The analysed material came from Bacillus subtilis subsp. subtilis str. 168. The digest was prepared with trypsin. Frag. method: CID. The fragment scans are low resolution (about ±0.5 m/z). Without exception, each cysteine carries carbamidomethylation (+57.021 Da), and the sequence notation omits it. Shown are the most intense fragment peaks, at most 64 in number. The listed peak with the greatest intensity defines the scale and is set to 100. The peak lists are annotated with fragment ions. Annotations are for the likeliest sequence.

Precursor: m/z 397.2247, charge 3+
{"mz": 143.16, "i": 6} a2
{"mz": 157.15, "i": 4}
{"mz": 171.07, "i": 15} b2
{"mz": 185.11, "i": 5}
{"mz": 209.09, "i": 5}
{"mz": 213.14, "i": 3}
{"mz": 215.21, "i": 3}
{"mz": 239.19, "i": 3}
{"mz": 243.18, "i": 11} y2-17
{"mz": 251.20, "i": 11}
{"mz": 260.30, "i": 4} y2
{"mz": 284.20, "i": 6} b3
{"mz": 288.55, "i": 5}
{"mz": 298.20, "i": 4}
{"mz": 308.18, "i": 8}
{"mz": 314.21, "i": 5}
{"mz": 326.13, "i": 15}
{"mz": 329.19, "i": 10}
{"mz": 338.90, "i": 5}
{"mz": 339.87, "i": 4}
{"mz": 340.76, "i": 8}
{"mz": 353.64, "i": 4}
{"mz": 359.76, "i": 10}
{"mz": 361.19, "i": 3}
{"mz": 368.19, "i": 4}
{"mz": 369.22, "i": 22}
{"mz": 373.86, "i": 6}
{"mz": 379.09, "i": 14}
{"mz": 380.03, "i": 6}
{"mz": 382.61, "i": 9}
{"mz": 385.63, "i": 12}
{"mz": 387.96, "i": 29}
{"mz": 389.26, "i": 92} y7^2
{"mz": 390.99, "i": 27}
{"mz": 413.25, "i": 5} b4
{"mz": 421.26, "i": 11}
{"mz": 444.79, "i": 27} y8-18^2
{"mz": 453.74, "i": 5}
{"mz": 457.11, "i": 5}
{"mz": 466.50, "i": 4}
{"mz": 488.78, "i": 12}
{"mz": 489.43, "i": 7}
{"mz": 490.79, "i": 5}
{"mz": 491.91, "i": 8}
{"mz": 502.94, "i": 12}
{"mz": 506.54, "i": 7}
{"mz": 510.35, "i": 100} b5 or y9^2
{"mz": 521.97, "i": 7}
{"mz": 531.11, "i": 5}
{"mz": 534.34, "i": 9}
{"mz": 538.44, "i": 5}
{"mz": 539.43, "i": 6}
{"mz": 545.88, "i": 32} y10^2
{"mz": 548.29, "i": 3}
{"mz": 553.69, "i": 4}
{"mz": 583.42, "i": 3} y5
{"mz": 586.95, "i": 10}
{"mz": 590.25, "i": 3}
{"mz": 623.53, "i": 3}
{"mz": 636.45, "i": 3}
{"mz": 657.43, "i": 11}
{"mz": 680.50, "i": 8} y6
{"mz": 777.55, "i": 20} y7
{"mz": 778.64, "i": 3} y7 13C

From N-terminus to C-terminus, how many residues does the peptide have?
Its length is 11 residues.

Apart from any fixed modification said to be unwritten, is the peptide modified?
No, nothing to report.

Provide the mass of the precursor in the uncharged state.
1188.652 Da, i.e. (m/z − 1.00728) × 3.

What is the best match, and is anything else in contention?
#1 VAIEPPADHIK, probability 99%

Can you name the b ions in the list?
b2, b3 and b4.